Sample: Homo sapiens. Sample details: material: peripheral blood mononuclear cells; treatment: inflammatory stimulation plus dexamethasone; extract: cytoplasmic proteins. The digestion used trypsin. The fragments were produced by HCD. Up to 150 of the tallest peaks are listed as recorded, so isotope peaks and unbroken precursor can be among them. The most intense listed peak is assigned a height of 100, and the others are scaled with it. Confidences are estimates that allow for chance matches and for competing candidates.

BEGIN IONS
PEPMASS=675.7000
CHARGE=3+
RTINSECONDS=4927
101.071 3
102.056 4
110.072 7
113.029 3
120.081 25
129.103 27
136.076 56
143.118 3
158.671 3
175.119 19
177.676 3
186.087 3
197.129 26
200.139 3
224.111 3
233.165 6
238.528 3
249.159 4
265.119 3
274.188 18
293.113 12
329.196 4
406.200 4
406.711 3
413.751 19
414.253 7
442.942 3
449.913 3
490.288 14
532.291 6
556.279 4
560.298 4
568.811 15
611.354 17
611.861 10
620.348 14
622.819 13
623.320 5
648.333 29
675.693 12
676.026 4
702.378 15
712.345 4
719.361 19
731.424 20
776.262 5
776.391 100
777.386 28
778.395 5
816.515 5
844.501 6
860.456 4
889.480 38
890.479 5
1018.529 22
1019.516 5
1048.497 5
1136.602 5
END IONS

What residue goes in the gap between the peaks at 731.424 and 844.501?
Delta = 113.077; match: leucine or isoleucine (L/I) (residue mass 113.084).

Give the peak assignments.
776.391,y8
136.076,immonium Y
889.480,y9
648.333,y6
120.081,immonium F
1018.529,y10
731.424,b6
413.751,b7-H2O++
175.119,y1
719.361,y7
274.188,y2
568.811,b9++
293.113,internal YE
675.693,p+++
414.253,b7-H2O++ 13C
844.501,b7
233.165,a2
532.291,b4
890.479,y9 13C
1136.602,b9
816.515,a7
102.056,immonium E
676.026,p+++ 13C
560.298,b9-NH3++
406.200,internal LYE
200.139,internal AK
265.119,internal YE-CO
186.087,internal GAG

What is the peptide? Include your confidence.
FLRDAKLYEIGAGTSEVR 99%

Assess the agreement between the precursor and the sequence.
Theoretical m/z = 675.6970, thus error = +4.5 ppm.

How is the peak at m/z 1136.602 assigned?
m/z 1136.602 corresponds to b9, i.e. the first 9 residues (FLRDAKLYE), charge 1+.